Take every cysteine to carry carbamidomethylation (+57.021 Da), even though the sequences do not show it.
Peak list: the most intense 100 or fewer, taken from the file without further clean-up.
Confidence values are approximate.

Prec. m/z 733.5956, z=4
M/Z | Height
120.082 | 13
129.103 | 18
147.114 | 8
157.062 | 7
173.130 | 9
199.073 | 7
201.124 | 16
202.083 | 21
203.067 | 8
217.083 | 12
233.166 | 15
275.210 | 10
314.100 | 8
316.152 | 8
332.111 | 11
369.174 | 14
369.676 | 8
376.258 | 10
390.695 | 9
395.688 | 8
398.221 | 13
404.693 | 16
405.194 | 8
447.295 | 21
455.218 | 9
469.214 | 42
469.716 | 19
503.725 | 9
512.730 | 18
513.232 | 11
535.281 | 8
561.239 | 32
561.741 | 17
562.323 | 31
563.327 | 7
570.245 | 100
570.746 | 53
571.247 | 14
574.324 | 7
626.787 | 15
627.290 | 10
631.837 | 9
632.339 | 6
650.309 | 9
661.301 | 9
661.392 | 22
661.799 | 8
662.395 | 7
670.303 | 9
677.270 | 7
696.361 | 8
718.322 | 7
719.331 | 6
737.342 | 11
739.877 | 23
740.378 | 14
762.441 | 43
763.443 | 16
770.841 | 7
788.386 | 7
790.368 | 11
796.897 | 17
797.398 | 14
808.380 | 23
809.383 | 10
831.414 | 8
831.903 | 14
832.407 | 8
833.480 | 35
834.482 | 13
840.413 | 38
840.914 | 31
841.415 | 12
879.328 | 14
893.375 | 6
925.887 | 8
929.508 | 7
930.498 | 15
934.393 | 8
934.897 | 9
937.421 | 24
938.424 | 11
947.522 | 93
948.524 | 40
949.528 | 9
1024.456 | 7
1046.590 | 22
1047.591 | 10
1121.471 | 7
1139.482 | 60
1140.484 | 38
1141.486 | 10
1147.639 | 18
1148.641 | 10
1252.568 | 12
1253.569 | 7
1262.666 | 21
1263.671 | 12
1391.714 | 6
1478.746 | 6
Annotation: 147.114 = y1+ +K, 275.210 = y2+ +K, 376.258 = y3+ +T, 447.295 = y4+ +A, 562.323 = y5+ +D, 661.392 = y6+ +V, 762.441 = y7+ +T, 833.480 = y8+ +A, 947.522 = y9+ +N, 1046.590 = y10+ +V, 1147.639 = y11+ +T, 574.324 = y11++, 1262.666 = y12+ +D, 631.837 = y12++, 1391.714 = y13+ +E, 696.361 = y13++, 1478.746 = y14+ +S, 739.877 = y14++, 796.897 = y15++ +N, 840.413 = y16++ +S, 398.221 = b3+ +LFH, 535.281 = b4+ +H, 650.309 = b5+ +D, 737.342 = b6+ +S, 369.174 = b6++, 808.380 = b7+ +A, 404.693 = b7++, 937.421 = b8+ +E, 469.214 = b8++, 1024.456 = b9+ +S, 512.730 = b9++, 1139.482 = b10+ +D, 570.245 = b10++, 1252.568 = b11+ +L, 626.787 = b11++, 670.303 = b12++ +S, 770.841 = b14++ +NS, 129.103 = y1-H2O+, 929.508 = y9-H2O+, 930.498 = y9-NH3+, 788.386 = y15-NH3++, 831.414 = y16-H2O++, 831.903 = y16-NH3++, 790.368 = b7-H2O+, 395.688 = b7-H2O++, 503.725 = b9-H2O++, 1121.471 = b10-H2O+, 561.239 = b10-H2O++, 661.301 = b12-H2O++, 718.322 = b13-H2O++, 934.393 = b17-H2O++, 233.166 = a2+, 173.130 = internal LS-CO, 199.073 = internal ES-H2O, 201.124 = internal LS, 202.083 = internal SN, 203.067 = internal DS, 217.083 = internal ES, 314.100 = internal ESD-H2O, 316.152 = internal SDL, 332.111 = internal ESD, 120.082 = immonium F, 369.676 = b6++ isotope, 405.194 = b7++ isotope, 469.716 = b8++ isotope, 513.232 = b9++ isotope, 561.741 = b10-H2O++ isotope, 563.327 = y5+ isotope, 570.746 = b10++ isotope, 571.247 = b10++ 2nd isotope, 627.290 = b11++ isotope, 632.339 = y12++ isotope, 661.799 = b12-H2O++ isotope, 662.395 = y6+ isotope, 740.378 = y14++ isotope, 763.443 = y7+ isotope, 797.398 = y15++ isotope, 809.383 = b7+ isotope, 832.407 = y16-NH3++ isotope, 834.482 = y8+ isotope, 840.914 = y16++ isotope, 841.415 = y16++ 2nd isotope, 934.897 = b17-H2O++ isotope, 938.424 = b8+ isotope, 948.524 = y9+ isotope, 949.528 = y9+ 2nd isotope, 1047.591 = y10+ isotope, 1140.484 = b10+ isotope, 1141.486 = b10+ 2nd isotope, 1148.641 = y11+ isotope, 1253.569 = b11+ isotope, 1263.671 = y12+ isotope
Candidate: LFHHDSAESDLSNSEDTVNATVDATKK [0.99]
Calculated mass: 2930.3530 Da
Precursor error: +0.1 ppm
Share of listed intensity explained: 96%
Bond coverage: 24 of 26
From protein: Perilipin-4-like isoform X2 (LOC113502218, A0A7E5WH50)
Species: Trichoplusia ni
Neutral mass: 2930.353 Da

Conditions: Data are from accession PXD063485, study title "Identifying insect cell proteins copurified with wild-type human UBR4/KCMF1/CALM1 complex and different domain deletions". The origin of the sample is Trichoplusia ni. Conditions of this sample: strain: High Five cells; material: purified recombinant human UBR4/KCMF1/CALM1 complex with copurified insect proteins; extract: HisTrap affinity and size-exclusion purification. The proteins had been digested by trypsin. Spectra from Orbitrap Exploris 480, fragmentation method HCD.